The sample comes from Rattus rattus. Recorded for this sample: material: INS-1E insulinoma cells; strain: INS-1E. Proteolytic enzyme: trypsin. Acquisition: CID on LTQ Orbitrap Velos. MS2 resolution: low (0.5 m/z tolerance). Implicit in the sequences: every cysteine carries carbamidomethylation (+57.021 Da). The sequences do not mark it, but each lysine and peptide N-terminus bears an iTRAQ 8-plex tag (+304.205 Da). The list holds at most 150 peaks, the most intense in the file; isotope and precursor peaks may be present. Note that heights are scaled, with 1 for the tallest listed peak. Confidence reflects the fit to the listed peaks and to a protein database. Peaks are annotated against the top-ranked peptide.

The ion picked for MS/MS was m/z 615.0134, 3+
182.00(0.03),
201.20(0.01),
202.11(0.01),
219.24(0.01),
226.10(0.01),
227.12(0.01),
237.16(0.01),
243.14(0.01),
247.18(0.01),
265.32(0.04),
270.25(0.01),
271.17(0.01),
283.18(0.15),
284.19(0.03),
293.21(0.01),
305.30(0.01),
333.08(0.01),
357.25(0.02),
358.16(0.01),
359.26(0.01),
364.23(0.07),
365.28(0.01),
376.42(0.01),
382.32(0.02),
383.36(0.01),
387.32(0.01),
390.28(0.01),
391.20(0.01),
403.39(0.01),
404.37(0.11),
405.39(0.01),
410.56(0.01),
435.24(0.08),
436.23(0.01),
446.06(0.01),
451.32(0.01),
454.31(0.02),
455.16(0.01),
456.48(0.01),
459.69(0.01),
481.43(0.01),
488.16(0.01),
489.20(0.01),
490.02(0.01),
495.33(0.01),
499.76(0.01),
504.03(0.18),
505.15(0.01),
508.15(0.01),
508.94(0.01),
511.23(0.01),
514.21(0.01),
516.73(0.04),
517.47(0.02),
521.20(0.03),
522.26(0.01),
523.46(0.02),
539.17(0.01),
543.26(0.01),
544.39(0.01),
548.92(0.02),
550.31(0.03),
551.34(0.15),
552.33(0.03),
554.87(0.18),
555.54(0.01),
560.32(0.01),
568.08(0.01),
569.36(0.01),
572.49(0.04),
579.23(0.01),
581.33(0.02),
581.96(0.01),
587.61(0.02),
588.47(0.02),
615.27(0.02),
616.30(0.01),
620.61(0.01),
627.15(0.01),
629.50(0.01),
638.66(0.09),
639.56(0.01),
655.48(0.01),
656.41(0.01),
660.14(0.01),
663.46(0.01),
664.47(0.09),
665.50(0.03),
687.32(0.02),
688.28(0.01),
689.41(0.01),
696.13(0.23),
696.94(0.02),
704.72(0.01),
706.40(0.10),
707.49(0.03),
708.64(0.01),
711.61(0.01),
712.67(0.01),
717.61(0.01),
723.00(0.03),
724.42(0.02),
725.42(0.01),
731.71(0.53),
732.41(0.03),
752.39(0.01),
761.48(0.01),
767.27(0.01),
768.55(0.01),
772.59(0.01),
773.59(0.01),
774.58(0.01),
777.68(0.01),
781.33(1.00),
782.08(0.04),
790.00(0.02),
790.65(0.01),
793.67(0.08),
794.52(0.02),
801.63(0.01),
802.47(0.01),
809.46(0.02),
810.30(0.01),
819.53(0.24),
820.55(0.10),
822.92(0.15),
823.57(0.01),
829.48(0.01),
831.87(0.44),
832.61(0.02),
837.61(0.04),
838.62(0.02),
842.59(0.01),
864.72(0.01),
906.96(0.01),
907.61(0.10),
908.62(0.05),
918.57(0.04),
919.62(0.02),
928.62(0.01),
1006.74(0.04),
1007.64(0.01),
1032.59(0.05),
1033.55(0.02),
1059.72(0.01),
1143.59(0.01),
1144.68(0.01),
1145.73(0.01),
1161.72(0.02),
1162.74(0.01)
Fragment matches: 283.18 -> b2++ or y2++, 551.34 -> b7-H2O++, 581.33 -> y7-H2O++, 664.47 -> b3, 665.50 -> b3 M+1, 706.40 -> y3-H2O, 907.61 -> b5, 908.62 -> b5 M+1, 918.57 -> y5-H2O, 919.62 -> y5-H2O M+1
Proposed peptide: M[+15.9949]LVRSPDCIK
ID confidence: 90%
Chemical formula: C65[13C]14H139N21[15N]2O22S2
Calculated monoisotopic mass: 1842.0317 Da
Error: -7.2 ppm
Explained intensity: 13%
Bond coverage: 2 of 9
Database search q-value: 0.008
Precursor neutral mass: 1842.018 Da
Order not fixed by the main ion series: M1-V3, R4-S5, P6-K10